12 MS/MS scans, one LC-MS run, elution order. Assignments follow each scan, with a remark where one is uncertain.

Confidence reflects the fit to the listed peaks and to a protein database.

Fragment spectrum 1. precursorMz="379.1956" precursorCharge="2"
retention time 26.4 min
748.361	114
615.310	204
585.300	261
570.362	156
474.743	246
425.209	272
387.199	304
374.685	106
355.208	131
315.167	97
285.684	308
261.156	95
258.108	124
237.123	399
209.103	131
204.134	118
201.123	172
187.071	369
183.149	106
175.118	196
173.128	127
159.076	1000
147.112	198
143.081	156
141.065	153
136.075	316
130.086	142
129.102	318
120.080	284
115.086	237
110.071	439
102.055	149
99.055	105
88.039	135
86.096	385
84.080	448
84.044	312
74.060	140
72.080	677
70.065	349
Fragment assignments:
m/z 70.065: imm. P
m/z 86.096: imm. L/I
m/z 88.039: imm. D
m/z 115.086: a2
m/z 143.081: b2
m/z 175.118: y1
m/z 258.108: b3
m/z 387.199: y3
m/z 615.310: y5
Sequence: AADLPDR
Confidence: 0.40
Next best: none of these (0.60)

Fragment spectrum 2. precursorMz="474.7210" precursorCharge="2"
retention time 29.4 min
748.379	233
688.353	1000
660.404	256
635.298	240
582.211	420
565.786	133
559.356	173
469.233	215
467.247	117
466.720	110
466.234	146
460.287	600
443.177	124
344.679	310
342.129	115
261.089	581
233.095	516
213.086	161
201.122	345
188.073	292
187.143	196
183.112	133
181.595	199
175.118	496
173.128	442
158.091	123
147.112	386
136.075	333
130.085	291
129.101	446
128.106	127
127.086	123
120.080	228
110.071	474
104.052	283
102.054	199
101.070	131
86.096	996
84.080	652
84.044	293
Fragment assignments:
m/z 84.044: imm. E-H2O
m/z 84.080: imm. K-NH3
m/z 102.054: imm. E
m/z 104.052: imm. M
m/z 129.101: y1-H2O
m/z 130.085: y1-NH3
m/z 147.112: y1
m/z 233.095: a2
m/z 261.089: b2
m/z 342.129: int(EPD)
m/z 344.679: y6++
m/z 443.177: int(PDET)
m/z 688.353: y6
Sequence: MEPDETVK
Confidence: 0.80
Next best: none of these (0.20)

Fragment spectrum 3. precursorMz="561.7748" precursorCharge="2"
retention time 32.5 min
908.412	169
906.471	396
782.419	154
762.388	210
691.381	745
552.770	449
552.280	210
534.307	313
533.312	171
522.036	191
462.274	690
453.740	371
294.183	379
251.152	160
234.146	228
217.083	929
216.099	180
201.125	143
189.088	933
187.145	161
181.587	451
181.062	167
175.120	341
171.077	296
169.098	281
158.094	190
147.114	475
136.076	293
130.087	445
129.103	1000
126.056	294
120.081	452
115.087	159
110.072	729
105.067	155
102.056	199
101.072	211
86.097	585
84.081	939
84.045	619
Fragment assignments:
m/z 84.045: imm. E-H2O
m/z 84.081: imm. K-NH3
m/z 101.072: imm. Q
m/z 102.056: imm. E
m/z 120.081: imm. F
m/z 129.103: y1-H2O
m/z 130.087: y1-NH3
m/z 147.114: y1
m/z 169.098: int(AP)
m/z 189.088: a2
m/z 216.099: int(SQ)
m/z 217.083: b2
m/z 294.183: y2
m/z 453.740: y9++
m/z 462.274: y4
m/z 533.312: y5
m/z 552.770: parent-H2O++
m/z 691.381: y7
m/z 906.471: y9
Sequence: SESQGTAPAFK
Confidence: 0.99
Next best: nothing close
Modified residues: none
Formula: C48H75N13O18
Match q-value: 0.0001

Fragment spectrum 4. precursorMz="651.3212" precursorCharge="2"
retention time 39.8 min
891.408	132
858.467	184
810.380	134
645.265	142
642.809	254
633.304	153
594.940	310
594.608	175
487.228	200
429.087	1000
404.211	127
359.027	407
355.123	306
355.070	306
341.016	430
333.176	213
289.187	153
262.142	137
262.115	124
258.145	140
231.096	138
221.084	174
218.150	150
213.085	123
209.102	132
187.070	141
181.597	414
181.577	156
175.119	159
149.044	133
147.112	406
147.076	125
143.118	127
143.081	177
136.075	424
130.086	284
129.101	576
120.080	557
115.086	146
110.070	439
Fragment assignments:
m/z 129.101: y1-H2O
m/z 130.086: y1-NH3
m/z 147.112: y1
m/z 218.150: y2
m/z 231.096: a2
m/z 289.187: y3
m/z 355.123: b3-H2O
m/z 642.809: parent-NH3++
m/z 858.467: y8
Sequence: EENAEQQALAAK
Confidence: 0.70
Next best: none of these (0.30)

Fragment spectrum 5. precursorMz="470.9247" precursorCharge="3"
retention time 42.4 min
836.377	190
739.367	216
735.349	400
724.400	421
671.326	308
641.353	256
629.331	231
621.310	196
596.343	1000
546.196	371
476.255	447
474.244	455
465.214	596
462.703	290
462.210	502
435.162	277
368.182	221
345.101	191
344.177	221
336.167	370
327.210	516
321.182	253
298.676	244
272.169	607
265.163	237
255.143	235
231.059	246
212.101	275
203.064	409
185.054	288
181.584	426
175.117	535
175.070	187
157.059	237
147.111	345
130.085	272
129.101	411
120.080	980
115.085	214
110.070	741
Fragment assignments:
m/z 120.080: imm. F
m/z 175.117: y1
m/z 344.177: y6++
m/z 476.255: y4
m/z 724.400: b7
Sequence: ATRPIANPNPGFR
Confidence: 0.90
Next best: nothing close
Modified residues: none
Formula: C62H99N21O17
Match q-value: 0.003

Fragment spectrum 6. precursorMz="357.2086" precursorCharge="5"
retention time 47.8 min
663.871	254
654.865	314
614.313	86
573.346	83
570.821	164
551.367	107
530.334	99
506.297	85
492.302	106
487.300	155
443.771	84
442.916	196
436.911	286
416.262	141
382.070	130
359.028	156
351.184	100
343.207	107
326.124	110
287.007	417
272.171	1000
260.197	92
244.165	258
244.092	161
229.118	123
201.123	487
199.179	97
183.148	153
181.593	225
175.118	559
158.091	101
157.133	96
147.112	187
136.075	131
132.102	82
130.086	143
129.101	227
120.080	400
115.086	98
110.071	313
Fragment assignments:
m/z 110.071: imm. H
m/z 158.091: y1-NH3
m/z 175.118: y1
m/z 272.171: y2
m/z 343.207: y3
m/z 442.916: b12+++
m/z 506.297: b9++
m/z 551.367: b5
m/z 570.821: b10++
m/z 654.865: b12-H2O++
m/z 663.871: b12++
Sequence: ARPILHVSHEVSIAPR
Confidence: 0.90
Next best: nothing close
Modified residues: none
Formula: C79H132N26O21
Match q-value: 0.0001

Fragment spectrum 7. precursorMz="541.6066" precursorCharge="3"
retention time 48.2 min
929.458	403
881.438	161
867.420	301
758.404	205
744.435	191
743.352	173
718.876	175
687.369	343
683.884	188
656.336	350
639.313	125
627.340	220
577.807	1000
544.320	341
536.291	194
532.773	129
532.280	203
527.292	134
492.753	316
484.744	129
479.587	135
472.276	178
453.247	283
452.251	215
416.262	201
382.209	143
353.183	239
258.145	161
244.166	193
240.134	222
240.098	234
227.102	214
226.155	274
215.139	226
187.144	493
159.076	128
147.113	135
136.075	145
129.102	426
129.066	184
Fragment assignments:
m/z 129.102: y1-H2O
m/z 147.113: y1
m/z 159.076: a2
m/z 258.145: y2-H2O
m/z 472.276: y4
m/z 479.587: y16+++
m/z 492.753: y10++
m/z 639.313: b8
m/z 687.369: y7
m/z 718.876: y16++
m/z 758.404: y8
Sequence: GEPAAAAAPEAGASPVEK
Confidence: 0.90
Next best: nothing close
Modified residues: none
Formula: C69H111N19O26
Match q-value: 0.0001

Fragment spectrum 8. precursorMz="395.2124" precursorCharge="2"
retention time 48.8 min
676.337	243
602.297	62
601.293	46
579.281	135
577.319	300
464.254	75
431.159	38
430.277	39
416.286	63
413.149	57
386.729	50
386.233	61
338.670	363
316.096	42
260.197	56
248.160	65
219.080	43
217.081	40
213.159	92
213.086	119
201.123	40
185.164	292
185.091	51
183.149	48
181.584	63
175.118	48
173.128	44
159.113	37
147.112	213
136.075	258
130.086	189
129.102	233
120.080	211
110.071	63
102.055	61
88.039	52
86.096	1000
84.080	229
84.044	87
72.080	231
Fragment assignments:
m/z 72.080: imm. V
m/z 84.080: imm. K-NH3
m/z 86.096: imm. L/I
m/z 88.039: imm. D
m/z 129.102: y1-H2O
m/z 130.086: y1-NH3
m/z 147.112: y1
m/z 183.149: a2
m/z 185.091: int(PD-CO)
m/z 213.086: int(PD)
m/z 219.080: int(MS)
m/z 338.670: y6++
m/z 431.159: int(PDMS)
m/z 464.254: y4
m/z 579.281: y5
m/z 676.337: y6
Sequence: LPDMSVK
Confidence: 0.98
Next best: nothing close
Modified residues: none
Formula: C34H60N8O11S
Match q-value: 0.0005

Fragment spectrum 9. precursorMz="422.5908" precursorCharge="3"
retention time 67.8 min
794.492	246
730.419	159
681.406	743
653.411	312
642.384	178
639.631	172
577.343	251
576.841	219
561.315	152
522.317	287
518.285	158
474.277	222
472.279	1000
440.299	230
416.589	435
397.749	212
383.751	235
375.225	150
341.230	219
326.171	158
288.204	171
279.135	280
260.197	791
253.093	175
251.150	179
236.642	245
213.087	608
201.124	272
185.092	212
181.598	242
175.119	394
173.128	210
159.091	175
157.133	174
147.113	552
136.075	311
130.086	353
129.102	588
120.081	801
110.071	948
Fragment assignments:
m/z 129.102: y1-H2O
m/z 130.086: y1-NH3
m/z 147.113: y1
m/z 157.133: a2
m/z 185.092: int(PS)
m/z 213.087: int(PD)
m/z 236.642: y4++
m/z 260.197: y2
m/z 326.171: int(LPD)
m/z 341.230: b3
m/z 375.225: y3
m/z 397.749: b8++
m/z 416.589: parent-H2O+++
m/z 440.299: b4
m/z 472.279: y4
m/z 576.841: y11++
m/z 577.343: y11++ isotope
m/z 642.384: y6
m/z 653.411: a7
m/z 681.406: b7
m/z 794.492: b8
Sequence: LARVPSGLPDLK
Confidence: 0.99
Next best: nothing close
Modified residues: none
Formula: C57H100N16O16
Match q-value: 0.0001

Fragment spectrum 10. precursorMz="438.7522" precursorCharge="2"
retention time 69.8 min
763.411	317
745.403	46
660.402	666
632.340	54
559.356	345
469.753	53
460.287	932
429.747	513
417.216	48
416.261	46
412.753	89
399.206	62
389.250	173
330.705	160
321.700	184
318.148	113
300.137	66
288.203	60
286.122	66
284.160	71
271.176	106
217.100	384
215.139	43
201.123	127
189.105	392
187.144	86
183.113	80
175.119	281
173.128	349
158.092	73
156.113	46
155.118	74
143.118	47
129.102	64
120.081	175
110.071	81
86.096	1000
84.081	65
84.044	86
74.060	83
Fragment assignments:
m/z 74.060: imm. T
m/z 86.096: imm. L/I
m/z 158.092: y1-NH3
m/z 175.119: y1
m/z 187.144: int(TL-CO)
m/z 215.139: int(TL)
m/z 271.176: y2-NH3
m/z 288.203: y2
m/z 300.137: b3-H2O
m/z 318.148: b3
m/z 389.250: y3
m/z 399.206: b4-H2O
m/z 417.216: b4
m/z 429.747: parent-H2O++
m/z 460.287: y4
m/z 559.356: y5
Sequence: M[+15.9949]AVVATLR
Confidence: 0.99
Next best: nothing close
Modified residues: oxidation on M1
Formula: C37H69N11O11S
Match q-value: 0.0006

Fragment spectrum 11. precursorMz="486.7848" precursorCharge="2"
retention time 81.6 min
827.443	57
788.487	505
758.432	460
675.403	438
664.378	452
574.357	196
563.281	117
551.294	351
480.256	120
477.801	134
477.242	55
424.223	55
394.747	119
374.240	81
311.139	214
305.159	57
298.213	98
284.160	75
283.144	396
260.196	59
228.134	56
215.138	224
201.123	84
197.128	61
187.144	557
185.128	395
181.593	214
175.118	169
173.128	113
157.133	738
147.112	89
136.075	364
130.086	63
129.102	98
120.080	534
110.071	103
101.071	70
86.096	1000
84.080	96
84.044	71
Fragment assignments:
m/z 86.096: imm. L/I
m/z 175.118: y1
m/z 187.144: a2
m/z 197.128: b2-H2O
m/z 215.138: b2
m/z 228.134: int(IGG)
m/z 758.432: y7
Sequence: TIGGVALWR
Confidence: 0.90
Next best: nothing close
Modified residues: none
Formula: C45H73N13O11
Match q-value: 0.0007

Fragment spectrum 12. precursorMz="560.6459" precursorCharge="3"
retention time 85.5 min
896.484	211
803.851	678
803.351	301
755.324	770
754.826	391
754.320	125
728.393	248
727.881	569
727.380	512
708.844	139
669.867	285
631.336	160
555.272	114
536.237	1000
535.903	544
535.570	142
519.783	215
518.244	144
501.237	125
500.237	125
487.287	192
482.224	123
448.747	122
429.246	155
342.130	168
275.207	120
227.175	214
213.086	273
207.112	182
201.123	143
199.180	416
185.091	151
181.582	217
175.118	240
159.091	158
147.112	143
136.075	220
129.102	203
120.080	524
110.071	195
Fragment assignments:
m/z 129.102: y1-H2O
m/z 147.112: y1
m/z 199.180: a2
m/z 227.175: b2
m/z 275.207: y2
m/z 487.287: y4
m/z 669.867: y12++
m/z 727.380: y13++
m/z 727.881: y13++ isotope
Sequence: LLDPEDVAVQLPDKK
Confidence: 0.90
Next best: nothing close
Modified residues: none
Formula: C75H126N18O25
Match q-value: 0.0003

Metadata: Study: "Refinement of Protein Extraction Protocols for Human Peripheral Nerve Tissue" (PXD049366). The origin of the sample is Homo sapiens. Sample conditions: material: sural nerve tissue, fresh frozen; extract: RIPA buffer then 8 M urea, Bullet Blender; dose: 10000 µg tissue. Enzyme: trypsin. Spectra from Orbitrap Eclipse, fragmentation method HCD.